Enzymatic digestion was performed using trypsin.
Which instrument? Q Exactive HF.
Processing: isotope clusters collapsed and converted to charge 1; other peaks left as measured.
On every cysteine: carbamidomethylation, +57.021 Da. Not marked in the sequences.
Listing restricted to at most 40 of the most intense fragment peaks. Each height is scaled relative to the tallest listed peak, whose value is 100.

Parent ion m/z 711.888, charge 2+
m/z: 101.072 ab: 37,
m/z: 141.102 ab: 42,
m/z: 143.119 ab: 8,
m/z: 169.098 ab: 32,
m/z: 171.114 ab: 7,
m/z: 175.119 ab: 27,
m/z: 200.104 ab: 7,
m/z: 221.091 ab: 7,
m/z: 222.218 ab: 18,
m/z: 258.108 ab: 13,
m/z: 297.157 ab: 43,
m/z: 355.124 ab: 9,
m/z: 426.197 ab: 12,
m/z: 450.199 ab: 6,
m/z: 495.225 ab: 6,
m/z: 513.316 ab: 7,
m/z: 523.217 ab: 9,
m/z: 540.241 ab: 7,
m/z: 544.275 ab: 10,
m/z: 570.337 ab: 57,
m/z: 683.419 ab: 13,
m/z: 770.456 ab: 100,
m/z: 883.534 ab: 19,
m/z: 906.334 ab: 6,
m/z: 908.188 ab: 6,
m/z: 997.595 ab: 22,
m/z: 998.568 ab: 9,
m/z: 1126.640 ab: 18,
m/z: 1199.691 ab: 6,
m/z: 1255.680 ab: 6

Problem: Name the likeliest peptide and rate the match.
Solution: PAQENISLGPQIR
Match probability: 99%

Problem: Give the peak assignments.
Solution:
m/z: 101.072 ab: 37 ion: Q immonium,
m/z: 141.102 ab: 42 ion: a2,
m/z: 143.119 ab: 8 ion: internal-LG-CO,
m/z: 169.098 ab: 32 ion: b2,
m/z: 171.114 ab: 7 ion: internal-LG,
m/z: 175.119 ab: 27 ion: y1,
m/z: 200.104 ab: 7 ion: internal-AQ,
m/z: 221.091 ab: 7 ion: n/a,
m/z: 222.218 ab: 18 ion: n/a,
m/z: 258.108 ab: 13 ion: internal-QE,
m/z: 297.157 ab: 43 ion: b3,
m/z: 355.124 ab: 9 ion: n/a,
m/z: 426.197 ab: 12 ion: b4,
m/z: 450.199 ab: 6 ion: n/a,
m/z: 495.225 ab: 6 ion: n/a,
m/z: 513.316 ab: 7 ion: y4,
m/z: 523.217 ab: 9 ion: b5-NH3,
m/z: 540.241 ab: 7 ion: b5,
m/z: 544.275 ab: 10 ion: n/a,
m/z: 570.337 ab: 57 ion: y5,
m/z: 683.419 ab: 13 ion: y6,
m/z: 770.456 ab: 100 ion: y7,
m/z: 883.534 ab: 19 ion: y8,
m/z: 906.334 ab: 6 ion: n/a,
m/z: 908.188 ab: 6 ion: n/a,
m/z: 997.595 ab: 22 ion: y9,
m/z: 998.568 ab: 9 ion: n/a,
m/z: 1126.640 ab: 18 ion: y10,
m/z: 1199.691 ab: 6 ion: n/a,
m/z: 1255.680 ab: 6 ion: n/a

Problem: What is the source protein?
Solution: 40S ribosomal protein S14 (SMACR_02109, A0A8S8ZK84), residues 9 to 21.

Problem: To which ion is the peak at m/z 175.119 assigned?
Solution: Ion y1 is the peak at m/z 175.119: the last residue (R), charge 1+.

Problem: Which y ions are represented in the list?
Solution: y1, y4, y5, y6, y7, y8, y9 and y10.

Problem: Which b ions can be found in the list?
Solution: b2, b3, b4 and b5.